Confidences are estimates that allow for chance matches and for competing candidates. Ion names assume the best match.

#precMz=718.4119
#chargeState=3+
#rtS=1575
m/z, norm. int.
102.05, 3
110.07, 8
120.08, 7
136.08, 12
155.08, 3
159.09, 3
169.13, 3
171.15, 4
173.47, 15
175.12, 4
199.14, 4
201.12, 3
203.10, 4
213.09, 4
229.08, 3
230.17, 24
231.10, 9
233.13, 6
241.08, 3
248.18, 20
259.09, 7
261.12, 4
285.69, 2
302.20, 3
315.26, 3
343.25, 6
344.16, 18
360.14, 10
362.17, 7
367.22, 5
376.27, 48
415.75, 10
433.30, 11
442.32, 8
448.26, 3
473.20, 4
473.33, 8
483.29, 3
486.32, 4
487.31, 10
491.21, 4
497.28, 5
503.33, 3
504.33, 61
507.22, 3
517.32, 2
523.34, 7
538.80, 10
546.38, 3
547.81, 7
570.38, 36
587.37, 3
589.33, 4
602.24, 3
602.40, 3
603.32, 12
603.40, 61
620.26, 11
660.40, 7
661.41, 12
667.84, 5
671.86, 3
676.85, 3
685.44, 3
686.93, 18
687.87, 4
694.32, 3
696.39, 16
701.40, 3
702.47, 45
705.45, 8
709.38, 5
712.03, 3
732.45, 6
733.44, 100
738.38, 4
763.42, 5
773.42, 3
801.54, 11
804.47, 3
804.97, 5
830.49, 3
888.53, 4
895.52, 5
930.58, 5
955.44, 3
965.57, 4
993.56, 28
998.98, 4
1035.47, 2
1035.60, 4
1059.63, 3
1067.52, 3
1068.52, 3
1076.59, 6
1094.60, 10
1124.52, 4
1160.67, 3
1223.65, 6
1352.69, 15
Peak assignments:
y1 376.27
y2 504.33
y3 603.40
y3++ 302.20
y4 702.47
y5 801.54
y6 930.58
y7 1059.63
y8 1160.67
b1 343.25
b2 442.32
b3 570.38
b4 733.44
b5 830.49
b6 993.56
b7 1094.60
b8 1223.65
b9 1352.69
y2-H2O 486.32
y2-NH3 487.31
y4-NH3 685.44
b7-H2O 1076.59
a1 315.26
a4 705.45
a6 965.57
int. VV-CO 171.15
int. VV 199.14
int. TE-CO 203.10
int. TE-H2O 213.09
int. TE 231.10
int. YP-CO 233.13
int. EE-H2O 241.08
int. EE 259.09
int. YP 261.12
int. PYT-H2O 344.16
int. TEE 360.14
int. PYT 362.17
int. PYTE 491.21
int. PYTEE 620.26
imm(E) 102.05
imm(Y) 136.08
cleaved tag 230.17
Candidates, best first: {"[TMT6plex]-IVQYPYTEEVVVQK[TMT6plex]": "99%"}
Modified residues: a TMT 6/10/11-plex tag on the N-terminus and a TMT 6/10/11-plex tag on K14
Monoisotopic mass: 2152.2186 Da
Precursor mass error: -2.2 ppm
Explained intensity: 66%
Bonds covered: 13 of 13
From protein: Uncharacterized protein (CTHT_0032660, G0S589)
Residues: 393-406
Measured neutral mass: 2152.214 Da
Residues the ladder does not order: none

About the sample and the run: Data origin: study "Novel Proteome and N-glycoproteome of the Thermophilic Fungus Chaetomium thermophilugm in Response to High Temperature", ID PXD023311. Organism: Thermochaetoides thermophila. The proteins had been digested by trypsin. Instrument used: Q Exactive Plus. Fragmentation used: HCD.